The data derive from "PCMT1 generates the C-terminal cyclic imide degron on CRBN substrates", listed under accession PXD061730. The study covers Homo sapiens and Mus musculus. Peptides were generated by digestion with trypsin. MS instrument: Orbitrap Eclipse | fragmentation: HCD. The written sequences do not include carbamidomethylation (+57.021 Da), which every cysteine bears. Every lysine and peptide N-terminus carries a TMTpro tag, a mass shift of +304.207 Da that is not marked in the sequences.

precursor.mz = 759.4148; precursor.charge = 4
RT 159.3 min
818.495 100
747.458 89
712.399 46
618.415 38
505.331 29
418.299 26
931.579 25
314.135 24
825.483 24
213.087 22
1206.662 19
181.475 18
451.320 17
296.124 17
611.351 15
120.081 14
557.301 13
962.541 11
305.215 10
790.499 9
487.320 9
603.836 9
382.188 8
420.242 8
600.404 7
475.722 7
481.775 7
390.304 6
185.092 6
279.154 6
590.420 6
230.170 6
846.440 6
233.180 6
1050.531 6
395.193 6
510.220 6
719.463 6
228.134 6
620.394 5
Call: LSLEAIPDTVNLEEPFHITCK
Assignment confidence: very high, 99%
Monoisotopic mass: 3033.6342 Da
Precursor mass error: -1.4 ppm
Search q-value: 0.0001
Measured neutral mass: 3033.630 Da
Assignments: 451.320 (y1); 611.351 (y2); 712.399 (y3); 825.483 (y4); 962.541 (y5); 481.775 (y5^2+); 1206.662 (y7); 603.836 (y7^2+); 846.440 (y11^2+); 418.299 (b1); 505.331 (b2); 618.415 (b3); 747.458 (b4); 818.495 (b5); 931.579 (b6); 487.320 (b2-H2O); 600.404 (b3-H2O); 390.304 (a1); 590.420 (a3); 719.463 (a4); 790.499 (a5); 185.092 (PD-CO internal); 213.087 (PD internal); 228.134 (NL internal); 296.124 (PDT-H2O internal); 314.135 (PDT internal); 382.188 (PFH internal); 120.081 (F immonium); 305.215 (tag ion)